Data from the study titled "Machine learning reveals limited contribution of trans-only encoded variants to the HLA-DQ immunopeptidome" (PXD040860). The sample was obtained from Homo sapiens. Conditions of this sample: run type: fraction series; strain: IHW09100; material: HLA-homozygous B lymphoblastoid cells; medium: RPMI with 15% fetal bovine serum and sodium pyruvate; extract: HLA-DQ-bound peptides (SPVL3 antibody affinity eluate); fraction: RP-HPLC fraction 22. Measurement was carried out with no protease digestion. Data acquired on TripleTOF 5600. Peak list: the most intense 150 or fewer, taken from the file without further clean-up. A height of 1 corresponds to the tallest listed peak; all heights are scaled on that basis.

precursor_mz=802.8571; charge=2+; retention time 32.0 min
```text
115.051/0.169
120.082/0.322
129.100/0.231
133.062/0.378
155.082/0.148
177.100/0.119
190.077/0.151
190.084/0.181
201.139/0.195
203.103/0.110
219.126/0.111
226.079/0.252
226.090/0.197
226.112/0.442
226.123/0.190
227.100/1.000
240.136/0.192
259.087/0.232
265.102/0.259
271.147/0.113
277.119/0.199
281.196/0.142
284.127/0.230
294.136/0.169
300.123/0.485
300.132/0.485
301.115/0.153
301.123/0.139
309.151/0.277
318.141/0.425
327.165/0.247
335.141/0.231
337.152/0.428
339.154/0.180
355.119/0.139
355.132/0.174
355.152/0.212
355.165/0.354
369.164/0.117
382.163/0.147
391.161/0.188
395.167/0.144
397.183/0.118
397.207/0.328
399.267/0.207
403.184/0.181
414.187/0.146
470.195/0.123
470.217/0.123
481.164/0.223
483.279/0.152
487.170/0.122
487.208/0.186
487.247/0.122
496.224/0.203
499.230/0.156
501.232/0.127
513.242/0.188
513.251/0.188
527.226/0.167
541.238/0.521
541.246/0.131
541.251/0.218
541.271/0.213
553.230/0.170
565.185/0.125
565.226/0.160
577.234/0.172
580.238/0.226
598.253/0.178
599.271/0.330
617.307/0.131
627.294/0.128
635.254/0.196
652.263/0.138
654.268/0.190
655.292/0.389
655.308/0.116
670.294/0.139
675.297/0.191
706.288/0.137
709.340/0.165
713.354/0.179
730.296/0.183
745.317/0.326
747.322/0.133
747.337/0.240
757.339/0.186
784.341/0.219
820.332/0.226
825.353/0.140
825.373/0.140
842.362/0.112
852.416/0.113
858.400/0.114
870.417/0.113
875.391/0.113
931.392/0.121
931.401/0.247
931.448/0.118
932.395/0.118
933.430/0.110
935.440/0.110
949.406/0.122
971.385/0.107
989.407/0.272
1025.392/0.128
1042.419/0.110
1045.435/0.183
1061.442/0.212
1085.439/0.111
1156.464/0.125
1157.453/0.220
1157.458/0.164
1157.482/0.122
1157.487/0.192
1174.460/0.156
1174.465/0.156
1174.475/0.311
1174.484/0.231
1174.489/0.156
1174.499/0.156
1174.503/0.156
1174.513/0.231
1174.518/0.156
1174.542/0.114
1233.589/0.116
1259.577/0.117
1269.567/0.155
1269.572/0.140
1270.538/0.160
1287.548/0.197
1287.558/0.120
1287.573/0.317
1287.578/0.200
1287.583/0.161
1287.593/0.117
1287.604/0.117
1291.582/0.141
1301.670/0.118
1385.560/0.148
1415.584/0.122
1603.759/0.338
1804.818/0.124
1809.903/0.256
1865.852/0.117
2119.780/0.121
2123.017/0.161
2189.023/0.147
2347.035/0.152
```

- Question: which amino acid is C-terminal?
  Glycine, written G.

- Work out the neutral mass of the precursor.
  1603.700 Da, obtained as 2 × (m/z − 1.00728).

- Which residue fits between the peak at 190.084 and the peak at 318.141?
  Between the peaks lies a gap of 128.057, matching glutamine (Q), for which the residue mass is 128.059.

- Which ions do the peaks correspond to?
  133.062 y2 +GG; 190.084 y3 +G; 318.141 y4 +Q; 226.123 b3 +AGP; 355.165 b4 +E; 541.238 b5 +W; 598.253 b6 +G; 655.292 b7 +G; 931.401 b9 +FE; 1174.484 b11 +EN; 1287.573 b12 +I; 115.051 y2-H2O; 300.132 y4-H2O; 301.115 y4-NH3; 337.152 b4-H2O; 784.341 b8-H2O; 1042.419 b10-H2O; 1156.464 b11-H2O; 1157.453 b11-NH3; 1269.567 b12-H2O; 1270.538 b12-NH3; 327.165 a4; 513.251 a5; 627.294 a7; 1259.577 a12; 284.127 int(GPE); 391.161 int(GGFE); 527.226 int(PEWGG); 120.082 F immonium; 932.395 b9 isotope; 1157.458 b11-H2O isotope; 1157.482 b11-H2O isotope

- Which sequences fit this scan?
  1. AGPEWGGFEENIQGGG [0.99]

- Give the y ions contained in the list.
  y2, y3 and y4.

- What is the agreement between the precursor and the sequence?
  The deviation from the calculated m/z of 802.8524 is +5.8 ppm.